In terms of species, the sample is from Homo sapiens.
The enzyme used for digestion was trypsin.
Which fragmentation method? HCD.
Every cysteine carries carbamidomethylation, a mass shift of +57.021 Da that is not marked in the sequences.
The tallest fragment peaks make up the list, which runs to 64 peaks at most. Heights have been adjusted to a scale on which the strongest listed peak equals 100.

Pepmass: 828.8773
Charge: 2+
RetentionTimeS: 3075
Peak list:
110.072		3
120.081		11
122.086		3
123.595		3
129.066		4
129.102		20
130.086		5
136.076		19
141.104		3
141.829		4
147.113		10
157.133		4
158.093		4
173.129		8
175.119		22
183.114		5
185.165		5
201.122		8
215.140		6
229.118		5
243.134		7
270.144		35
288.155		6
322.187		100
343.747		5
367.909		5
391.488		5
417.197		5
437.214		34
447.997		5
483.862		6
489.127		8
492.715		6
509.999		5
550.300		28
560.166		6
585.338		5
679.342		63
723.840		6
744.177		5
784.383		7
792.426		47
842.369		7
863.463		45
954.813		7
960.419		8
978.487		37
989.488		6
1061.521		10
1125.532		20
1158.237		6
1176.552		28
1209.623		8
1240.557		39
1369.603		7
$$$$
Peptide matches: {"SSLEDM[+15.9949]DALELDFR": 0.99}
Monoisotopic mass: 1655.7349 Da | Backbone bonds with an ion: 11 of 13 | Source protein: Trinucleotide repeat-containing gene 18 protein (TNRC18, O15417) | Location: 1471-1484 | Precursor neutral mass: 1655.740 Da | Order not fixed by the main ion series: S1-L3
Peak assignments: 322.19 is y2; 679.34 is y5; 792.43 is y6; 863.46 is y7; 1240.56 is y10; 978.49 is y8; 270.14 is b3-H2O; 437.21 is y3; 1176.55 is y10-CH4SO; 550.30 is y4; 175.12 is y1; 1125.53 is y9; 120.08 is immonium F; 1061.52 is y9-CH4SO; 173.13 is internal SL-CO; 201.12 is internal SL; 243.13 is internal LE; 1369.60 is y11; 288.16 is b3; 215.14 is internal LE-CO; 417.20 is b4; 229.12 is internal LD; 183.11 is internal SL-H2O; 158.09 is y1-NH3